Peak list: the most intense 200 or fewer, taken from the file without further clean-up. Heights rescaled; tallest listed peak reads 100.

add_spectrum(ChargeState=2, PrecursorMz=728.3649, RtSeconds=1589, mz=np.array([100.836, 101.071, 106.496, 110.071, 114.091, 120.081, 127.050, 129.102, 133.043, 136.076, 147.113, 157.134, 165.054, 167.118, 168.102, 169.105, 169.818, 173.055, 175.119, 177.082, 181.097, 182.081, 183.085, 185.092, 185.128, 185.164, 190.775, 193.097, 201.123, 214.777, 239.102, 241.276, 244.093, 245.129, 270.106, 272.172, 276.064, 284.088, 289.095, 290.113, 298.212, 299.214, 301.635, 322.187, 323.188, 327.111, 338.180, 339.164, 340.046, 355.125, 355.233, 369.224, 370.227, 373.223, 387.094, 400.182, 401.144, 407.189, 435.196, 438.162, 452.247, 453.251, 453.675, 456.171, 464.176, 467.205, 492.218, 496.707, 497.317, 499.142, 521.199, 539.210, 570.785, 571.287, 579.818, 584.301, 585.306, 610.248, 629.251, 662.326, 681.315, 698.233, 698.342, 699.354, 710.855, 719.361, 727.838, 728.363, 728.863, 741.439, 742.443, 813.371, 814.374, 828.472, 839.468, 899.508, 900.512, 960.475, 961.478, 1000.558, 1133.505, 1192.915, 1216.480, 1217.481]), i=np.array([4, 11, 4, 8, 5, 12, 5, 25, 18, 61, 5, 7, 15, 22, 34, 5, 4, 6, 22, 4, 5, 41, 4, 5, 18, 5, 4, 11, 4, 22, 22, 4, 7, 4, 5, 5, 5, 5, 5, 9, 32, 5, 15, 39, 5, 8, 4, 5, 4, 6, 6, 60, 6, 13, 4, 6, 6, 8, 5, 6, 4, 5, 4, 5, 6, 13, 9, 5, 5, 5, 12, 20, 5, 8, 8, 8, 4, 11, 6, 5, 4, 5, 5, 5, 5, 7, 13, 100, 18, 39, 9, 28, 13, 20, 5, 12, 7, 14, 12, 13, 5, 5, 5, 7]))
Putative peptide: (-17.03)-QGEGTTASPFKPPR
Reliability: very strong
Elemental formula: C64H98N18O21 | Monoisotopic mass: 1454.7154 Da | Precursor mass error: -0.1 ppm | Residues the ladder does not order: Q1-E3, P9-F10
Fragment matches:
101.071  immonium Q
120.081  immonium F
175.119  y1+
244.093  internal GEG
270.106  a3+
272.172  y2+
355.125  b4+
369.224  y3+
370.227  y3+ M+1
373.223  internal PFK
438.162  b5-H2O+
456.171  b5+
497.317  y4+
539.210  b6-H2O+
579.818  y11++
610.248  b7-H2O+
719.361  p-H2O++
728.363  p++
728.863  p++ M+1
741.439  y6+
742.443  y6+ M+1
828.472  y7+
899.508  y8+
900.512  y8+ M+1
1000.558  y9+

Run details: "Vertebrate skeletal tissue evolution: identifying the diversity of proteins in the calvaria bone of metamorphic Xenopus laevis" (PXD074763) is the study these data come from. Species of origin: Xenopus laevis. Sample conditions: material: calvaria bone (frontoparietal); time: stage NF60 (metamorphic tadpole). The peptides come from proteins digested with trypsin. Run on Q Exactive HF-X, fragmented with HCD.